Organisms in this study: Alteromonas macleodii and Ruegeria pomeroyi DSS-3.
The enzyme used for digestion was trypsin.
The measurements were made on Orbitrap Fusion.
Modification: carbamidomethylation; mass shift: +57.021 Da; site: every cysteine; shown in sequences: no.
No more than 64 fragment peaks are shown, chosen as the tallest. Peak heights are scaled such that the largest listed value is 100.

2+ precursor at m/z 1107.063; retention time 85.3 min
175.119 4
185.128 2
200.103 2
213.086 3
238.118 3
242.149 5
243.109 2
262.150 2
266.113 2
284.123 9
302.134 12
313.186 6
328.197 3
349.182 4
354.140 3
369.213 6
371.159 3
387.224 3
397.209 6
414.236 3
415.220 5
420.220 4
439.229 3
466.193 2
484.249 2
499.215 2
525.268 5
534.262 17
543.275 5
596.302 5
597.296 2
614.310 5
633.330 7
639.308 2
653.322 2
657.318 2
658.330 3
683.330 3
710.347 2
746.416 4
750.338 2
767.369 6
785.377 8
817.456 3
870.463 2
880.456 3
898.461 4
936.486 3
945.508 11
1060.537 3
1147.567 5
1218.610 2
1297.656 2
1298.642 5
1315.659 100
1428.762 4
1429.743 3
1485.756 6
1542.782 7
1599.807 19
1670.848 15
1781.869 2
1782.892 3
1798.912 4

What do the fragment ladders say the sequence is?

For precursor m/z 1107.063 and charge 2+: neutral mass 2212.111 Da.

Take water plus a proton (19.018) as the start and read the y series from the C-terminus:
y1 175.119: +156.101 = R
y2 262.150: +87.031 = S
y3 349.182: +87.032 = S
y4 420.220: +71.038 = A
y5 534.262: +114.042 = N
y6 633.330: +99.068 = V
y7 746.416: +113.086 = L/I
y8 817.456: +71.040 = A
y9 945.508: +128.052 = Q
y10 1060.537: +115.029 = D
y11 1147.567: +87.030 = S
y12 1218.610: +71.043 = A
y13 1315.659: +97.049 = P
y15 1485.756: +170.097 = perhaps A + V, or G + L/I (order unknown)
y16 1542.782: +57.026 = G
y17 1599.807: +57.025 = G
y18 1670.848: +71.041 = A
y19 1798.912: +128.064 = Q
Gap from the last y ion to MH+: 414.21 = residues left unassigned

b-ion ladder, read starting at the N-terminus, from a single proton (1.007):
b(n) 302.134: +301.127 = residues left unassigned
b(n) 415.220: +113.086 = L/I
b(n) 543.275: +128.055 = Q
b(n) 614.310: +71.035 = A
b(n) 785.377: +171.067 = perhaps G + N (order unknown)
b(n) 898.461: +113.084 = L/I

b 785.377 plus y 1485.756 differs from the neutral mass plus two protons by 57.01 = G

Result: [gap 301.127]LQAGGGLPASDQALVNASSR, incomplete where a mass is shown. I and L are not distinguished.

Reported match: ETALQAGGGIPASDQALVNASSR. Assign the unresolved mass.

301.127 = ETA (calculated 301.127)
Whole peptide: calculated 2212.108 Da, measured 2212.111.

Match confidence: 0.99
Peak labels: {"y1+": 175.12, "internal AL": 185.13, "internal QA": 200.10, "b2-H2O+": 213.09, "internal LQ": 242.15, "internal AGGG": 243.11, "y2+": 262.15, "b3-H2O+": 284.12, "b3+": 302.13, "internal ALQ": 313.19, "y3+": 349.18, "internal IPAS": 369.21, "a4+": 387.22, "b4-H2O+": 397.21, "internal TALQ": 414.24, "b4+": 415.22, "y4+": 420.22, "internal PASDQ": 499.22, "b5-H2O+": 525.27, "y5+": 534.26, "b5+": 543.28, "b6-H2O+": 596.30, "b6+": 614.31, "y6+": 633.33, "b7-H2O+": 653.32, "y13++": 658.33, "b8-H2O+": 710.35, "y7+": 746.42, "b9-H2O+": 767.37, "b9+": 785.38, "y8+": 817.46, "a10+": 870.46, "b10-H2O+": 880.46, "b10+": 898.46, "y9+": 945.51, "y10+": 1060.54, "y11+": 1147.57, "y12+": 1218.61, "y13-H2O+": 1297.66, "y13-NH3+": 1298.64, "y13+": 1315.66, "y15+": 1485.76, "y16+": 1542.78, "y17+": 1599.81, "y18+": 1670.85, "y19-NH3+": 1781.87, "y19+": 1798.91}